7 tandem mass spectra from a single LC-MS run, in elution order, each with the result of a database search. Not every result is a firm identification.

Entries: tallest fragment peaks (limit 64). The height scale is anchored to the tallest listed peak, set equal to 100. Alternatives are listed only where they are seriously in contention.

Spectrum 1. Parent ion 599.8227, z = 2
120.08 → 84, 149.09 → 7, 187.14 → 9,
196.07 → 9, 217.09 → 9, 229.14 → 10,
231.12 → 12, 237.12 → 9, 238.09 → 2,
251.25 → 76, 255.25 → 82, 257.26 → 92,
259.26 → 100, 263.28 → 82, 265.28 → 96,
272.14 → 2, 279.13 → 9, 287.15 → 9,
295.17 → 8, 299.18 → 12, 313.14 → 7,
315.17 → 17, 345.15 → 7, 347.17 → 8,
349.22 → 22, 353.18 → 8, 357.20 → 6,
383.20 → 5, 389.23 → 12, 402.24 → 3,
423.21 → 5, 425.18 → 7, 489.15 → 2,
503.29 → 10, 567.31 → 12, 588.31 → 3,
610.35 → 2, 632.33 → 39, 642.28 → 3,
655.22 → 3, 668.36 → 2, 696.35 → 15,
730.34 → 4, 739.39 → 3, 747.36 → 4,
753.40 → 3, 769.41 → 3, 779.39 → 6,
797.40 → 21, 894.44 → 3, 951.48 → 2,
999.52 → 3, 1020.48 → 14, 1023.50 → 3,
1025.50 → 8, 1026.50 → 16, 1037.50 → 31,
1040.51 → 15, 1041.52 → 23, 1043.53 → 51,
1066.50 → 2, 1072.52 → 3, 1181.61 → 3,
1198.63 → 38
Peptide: [TMTpro]-FDETINR
P(correct): 0.45
Alternative assignments: other (0.55)
What each peak is: 402.24: y3, 503.29: y4, 632.33: y5, 747.36: y6, 567.31: b2, 696.35: b3, 797.40: b4, 272.14: y2-NH3, 730.34: y6-NH3, 779.39: b4-H2O, 668.36: a3, 1198.63: precursor, 120.08: immonium F

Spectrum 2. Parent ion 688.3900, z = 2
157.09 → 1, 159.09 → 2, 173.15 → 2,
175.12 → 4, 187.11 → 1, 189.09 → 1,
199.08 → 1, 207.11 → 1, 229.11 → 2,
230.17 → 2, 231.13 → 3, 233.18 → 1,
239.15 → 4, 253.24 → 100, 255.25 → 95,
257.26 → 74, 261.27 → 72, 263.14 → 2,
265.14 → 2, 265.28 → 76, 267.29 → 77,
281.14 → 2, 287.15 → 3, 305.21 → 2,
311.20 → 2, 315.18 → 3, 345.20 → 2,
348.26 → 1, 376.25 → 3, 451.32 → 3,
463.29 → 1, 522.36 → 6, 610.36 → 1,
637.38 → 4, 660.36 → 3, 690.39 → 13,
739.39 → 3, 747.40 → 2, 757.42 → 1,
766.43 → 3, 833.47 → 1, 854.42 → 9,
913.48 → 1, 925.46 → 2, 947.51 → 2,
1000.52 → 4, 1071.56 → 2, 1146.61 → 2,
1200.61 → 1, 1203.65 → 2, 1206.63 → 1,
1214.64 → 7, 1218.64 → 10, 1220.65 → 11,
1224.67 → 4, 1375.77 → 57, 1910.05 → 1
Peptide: [TMTpro]-ASFEDAK[TMTpro]
P(correct): 0.80
Alternative assignments: other (0.20)
What each peak is: 451.32: y1, 522.36: y2, 637.38: y3, 766.43: y4, 1000.52: y6, 376.25: b1, 463.29: b2, 610.36: b3, 739.39: b4, 854.42: b5, 925.46: b6, 348.26: a1, 1375.77: precursor, 305.21: cleaved tag

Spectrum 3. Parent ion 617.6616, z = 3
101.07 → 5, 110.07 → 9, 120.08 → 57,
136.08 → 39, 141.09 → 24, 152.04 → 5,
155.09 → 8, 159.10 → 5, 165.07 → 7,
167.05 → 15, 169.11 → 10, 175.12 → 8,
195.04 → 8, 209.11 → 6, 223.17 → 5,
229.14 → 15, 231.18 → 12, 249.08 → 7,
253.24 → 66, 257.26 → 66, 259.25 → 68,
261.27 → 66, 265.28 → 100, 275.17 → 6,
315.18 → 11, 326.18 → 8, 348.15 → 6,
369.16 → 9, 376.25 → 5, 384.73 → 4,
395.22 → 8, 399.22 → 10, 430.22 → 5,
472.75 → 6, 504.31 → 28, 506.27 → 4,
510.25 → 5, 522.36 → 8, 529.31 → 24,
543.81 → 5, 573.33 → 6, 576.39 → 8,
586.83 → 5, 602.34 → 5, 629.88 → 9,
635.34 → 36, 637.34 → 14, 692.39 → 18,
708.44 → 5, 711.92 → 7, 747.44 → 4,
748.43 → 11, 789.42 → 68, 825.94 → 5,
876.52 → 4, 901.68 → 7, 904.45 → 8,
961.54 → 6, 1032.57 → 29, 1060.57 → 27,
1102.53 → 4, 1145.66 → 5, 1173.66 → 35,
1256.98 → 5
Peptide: [TMTpro]-AQMLQADPYSVPAR
P(correct): 0.99
Mods: a TMTpro tag on the N-terminus
Formula: C75[13C]7H132N20[15N]2O24S
What each peak is: 175.12: y1, 529.31: y5, 692.39: y6, 789.42: y7, 395.22: y7++, 904.45: y8, 376.25: b1, 504.31: b2, 635.34: b3, 748.43: b4, 326.18: y3-NH3, 348.15: internal PYS, 136.08: immonium Y

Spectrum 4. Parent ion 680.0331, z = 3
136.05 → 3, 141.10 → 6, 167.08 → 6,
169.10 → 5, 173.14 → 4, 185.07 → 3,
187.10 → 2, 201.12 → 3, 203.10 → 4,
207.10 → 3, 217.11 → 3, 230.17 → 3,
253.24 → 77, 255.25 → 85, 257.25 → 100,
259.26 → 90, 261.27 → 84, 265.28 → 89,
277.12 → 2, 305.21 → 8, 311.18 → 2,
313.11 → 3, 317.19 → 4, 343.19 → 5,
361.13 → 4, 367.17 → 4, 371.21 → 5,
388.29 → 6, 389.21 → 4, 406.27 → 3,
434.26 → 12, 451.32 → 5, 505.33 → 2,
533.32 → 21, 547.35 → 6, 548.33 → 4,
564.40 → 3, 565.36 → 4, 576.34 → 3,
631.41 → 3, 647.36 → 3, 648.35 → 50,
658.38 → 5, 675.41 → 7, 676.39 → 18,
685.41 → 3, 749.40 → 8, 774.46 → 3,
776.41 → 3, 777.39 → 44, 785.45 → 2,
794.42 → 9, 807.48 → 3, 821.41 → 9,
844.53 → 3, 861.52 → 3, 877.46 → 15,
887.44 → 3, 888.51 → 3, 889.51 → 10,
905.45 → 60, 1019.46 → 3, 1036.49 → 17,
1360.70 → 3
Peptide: [TMTpro]-EVDEQMLNVQ[Ammonia-loss]NK[TMTpro]
P(correct): 0.35
Alternative assignments: [TMTpro]-EVDEQMLN[Ammonia-loss]VQNK[TMTpro] (0.35); other (0.30)
Localization is not certain.
What each peak is (first sequence): 451.32: y1, 565.36: y2, 676.39: y3, 889.51: y5, 434.26: b1, 533.32: b2, 648.35: b3, 777.39: b4, 905.45: b5, 1036.49: b6, 547.35: y2-H2O, 548.33: y2-NH3, 658.38: y3-H2O, 887.44: b5-H2O, 1019.46: b6-NH3, 505.33: a2, 749.40: a4, 877.46: a5, 305.21: cleaved tag

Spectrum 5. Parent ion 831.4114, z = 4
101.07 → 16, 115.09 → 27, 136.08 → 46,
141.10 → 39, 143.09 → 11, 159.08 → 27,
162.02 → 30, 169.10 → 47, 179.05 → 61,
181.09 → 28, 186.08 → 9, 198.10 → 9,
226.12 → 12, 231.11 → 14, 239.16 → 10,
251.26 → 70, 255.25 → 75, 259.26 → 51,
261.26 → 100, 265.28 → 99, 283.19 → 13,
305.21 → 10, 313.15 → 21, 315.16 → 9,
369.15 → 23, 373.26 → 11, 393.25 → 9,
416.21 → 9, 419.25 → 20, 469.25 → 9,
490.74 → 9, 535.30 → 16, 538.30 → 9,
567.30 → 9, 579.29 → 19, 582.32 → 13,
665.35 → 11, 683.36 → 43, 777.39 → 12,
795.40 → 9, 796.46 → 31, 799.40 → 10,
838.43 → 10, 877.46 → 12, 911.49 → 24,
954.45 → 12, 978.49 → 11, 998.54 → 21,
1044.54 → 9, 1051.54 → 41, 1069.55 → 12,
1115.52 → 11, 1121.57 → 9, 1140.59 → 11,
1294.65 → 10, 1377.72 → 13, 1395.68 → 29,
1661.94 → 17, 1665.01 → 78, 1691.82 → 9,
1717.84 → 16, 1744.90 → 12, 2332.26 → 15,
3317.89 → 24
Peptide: [TMTpro]-NYTLDSAAATTPQAAASAPTPAPAASAASAAAC[Carbamidomethyl]
P(correct): 0.90
Mods: a TMTpro tag on the N-terminus and carbamidomethylation on C33
Formula: C134[13C]7H225N37[15N]2O51S
What each peak is: 179.05: y1, 1115.52: y13, 419.25: b1, 582.32: b2, 683.36: b3, 796.46: b4, 911.49: b5, 1069.55: b7, 1140.59: b8, 665.35: b3-H2O, 1051.54: b7-H2O, 1294.65: b10-H2O, 1395.68: b11-H2O, 1691.82: b14-H2O, 101.07: immonium Q, 136.08: immonium Y

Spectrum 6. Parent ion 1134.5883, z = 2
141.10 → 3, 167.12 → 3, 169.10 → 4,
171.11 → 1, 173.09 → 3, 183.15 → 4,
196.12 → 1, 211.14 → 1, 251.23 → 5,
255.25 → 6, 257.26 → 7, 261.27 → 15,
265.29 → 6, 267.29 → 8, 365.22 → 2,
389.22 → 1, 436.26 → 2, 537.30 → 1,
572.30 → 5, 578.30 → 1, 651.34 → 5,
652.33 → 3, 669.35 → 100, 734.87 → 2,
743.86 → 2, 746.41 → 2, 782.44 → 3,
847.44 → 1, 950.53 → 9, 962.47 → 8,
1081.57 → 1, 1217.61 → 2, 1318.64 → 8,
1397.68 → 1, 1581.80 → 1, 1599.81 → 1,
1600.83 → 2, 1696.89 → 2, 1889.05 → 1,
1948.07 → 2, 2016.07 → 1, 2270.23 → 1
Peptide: [TMTpro]-DTGPATDPTGTPALPPLGATN
P(correct): 0.90
Mods: a TMTpro tag on the N-terminus
Formula: C92[13C]7H159N23[15N]2O35
What each peak is: 572.30: y6, 669.35: y7, 782.44: y8, 950.53: y10, 578.30: b3, 746.41: b5, 847.44: b6, 962.47: b7, 1217.61: b10, 1318.64: b11, 1599.81: b14, 1696.89: b15, 651.34: y7-H2O, 652.33: y7-NH3, 1397.68: b12-H2O, 1581.80: b14-H2O, 141.10: internal PA-CO, 169.10: internal PA, 171.11: internal LG, 173.09: internal AT, 211.14: internal LP, 436.26: internal PPLGA, 537.30: internal PPLGAT

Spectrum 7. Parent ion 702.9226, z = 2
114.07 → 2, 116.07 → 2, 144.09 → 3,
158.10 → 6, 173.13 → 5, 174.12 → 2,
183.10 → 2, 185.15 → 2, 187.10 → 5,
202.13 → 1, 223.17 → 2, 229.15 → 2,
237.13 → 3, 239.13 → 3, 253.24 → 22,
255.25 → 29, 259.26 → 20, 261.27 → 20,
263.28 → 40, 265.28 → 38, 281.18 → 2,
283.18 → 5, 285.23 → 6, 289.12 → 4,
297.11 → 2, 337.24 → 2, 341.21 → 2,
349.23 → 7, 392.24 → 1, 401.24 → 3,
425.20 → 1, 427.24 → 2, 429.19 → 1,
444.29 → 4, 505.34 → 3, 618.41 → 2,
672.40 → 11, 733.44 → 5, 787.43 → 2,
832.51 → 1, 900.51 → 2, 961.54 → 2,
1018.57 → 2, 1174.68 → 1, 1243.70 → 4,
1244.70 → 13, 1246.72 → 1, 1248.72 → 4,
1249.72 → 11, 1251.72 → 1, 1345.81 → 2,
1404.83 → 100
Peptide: [TMTpro]-SIIDVEGIVR
P(correct): 0.85
Alternative assignments: other (0.15)
Mods: a TMTpro tag on the N-terminus
Formula: C56[13C]7H110N14[15N]2O19
What each peak is: 444.29: y4, 672.40: y6, 787.43: y7, 900.51: y8, 505.34: b2, 618.41: b3, 733.44: b4, 832.51: b5, 961.54: b6, 1018.57: b7, 1404.83: precursor

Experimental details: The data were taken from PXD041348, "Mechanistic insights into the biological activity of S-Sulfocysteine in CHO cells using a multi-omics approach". The specimen is from Cricetulus griseus. Sample details: run type: fraction series; strain: CHO-K1 GS; material: cells; extract: tryptic peptides, high pH reversed-phase fraction; fraction: fraction 2. Proteolysis: trypsin. MS used: timsTOF Pro.